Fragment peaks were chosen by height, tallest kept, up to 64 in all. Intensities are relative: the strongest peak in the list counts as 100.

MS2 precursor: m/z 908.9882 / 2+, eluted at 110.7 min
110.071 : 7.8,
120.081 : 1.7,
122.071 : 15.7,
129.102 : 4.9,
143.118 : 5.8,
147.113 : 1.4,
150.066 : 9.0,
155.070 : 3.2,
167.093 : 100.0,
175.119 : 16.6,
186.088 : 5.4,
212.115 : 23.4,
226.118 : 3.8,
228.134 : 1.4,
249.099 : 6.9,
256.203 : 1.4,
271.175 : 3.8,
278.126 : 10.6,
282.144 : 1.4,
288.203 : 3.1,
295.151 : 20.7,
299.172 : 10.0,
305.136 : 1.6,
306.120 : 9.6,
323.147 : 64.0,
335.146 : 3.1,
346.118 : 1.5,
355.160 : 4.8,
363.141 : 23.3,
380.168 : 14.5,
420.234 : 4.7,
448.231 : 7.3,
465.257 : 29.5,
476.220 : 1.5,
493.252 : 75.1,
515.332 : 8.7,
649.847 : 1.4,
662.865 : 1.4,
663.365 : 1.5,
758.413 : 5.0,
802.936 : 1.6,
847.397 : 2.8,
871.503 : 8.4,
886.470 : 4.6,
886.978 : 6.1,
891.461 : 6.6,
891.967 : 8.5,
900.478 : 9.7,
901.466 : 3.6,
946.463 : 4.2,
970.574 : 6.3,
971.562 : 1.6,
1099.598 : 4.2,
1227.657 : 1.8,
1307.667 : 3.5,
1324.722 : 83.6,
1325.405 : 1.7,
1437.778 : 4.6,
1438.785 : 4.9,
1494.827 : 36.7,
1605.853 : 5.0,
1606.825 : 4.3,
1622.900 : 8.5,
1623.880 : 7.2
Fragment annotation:
  175.12 y(1)
  288.20 y(2)
  515.33 y(4)
  758.41 y(6)
  871.50 y(7)
  970.57 y(8)
  1099.60 y(9)
  1227.66 y(10)
  1324.72 y(11)
  662.87 y(11)^2
  1437.78 y(12)
  1494.83 y(13)
  1622.90 y(14)
  323.15 b(2)
  380.17 b(3)
  493.25 b(4)
  847.40 b(7)
  946.46 b(8)
  271.18 y(2)-17
  1605.85 y(14)-17
  802.94 y(14)-18^2
  305.14 b(2)-18
  306.12 b(2)-17
  363.14 b(3)-17
  476.22 b(4)-17
  167.09 a(1)
  295.15 a(2)
  465.26 a(4)
  900.48 prec-17^2
  186.09 internal QG
  226.12 internal PQ
  228.13 internal LN
  299.17 internal QGL
  355.16 internal PQE
  110.07 imm. H
  663.37 y(11)^2 13C
  1438.79 y(12) 13C
Proposed peptides:
- [+57.0215]-HQGLPQEVLNENLLR - likely, 65%
- H[+57.0215]QGLPQEVLNENLLR - long shot, 25%
Positional isomers that this scan does not fully resolve.
From protein: Alpha-S1-casein (CSN1S1, P02662)

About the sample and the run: Sample species: Homo sapiens. The study evaluates tape stripping of the stratum corneum as a non-invasive way to profile the skin proteome in actinic keratosis. Tape strips from lesional and normal skin of five patients were analysed by label-free LC-MS/MS, each in two technical replicate injections. Digestion enzyme: trypsin. Mass spectrometer: Q Exactive. Fragmentation method: HCD.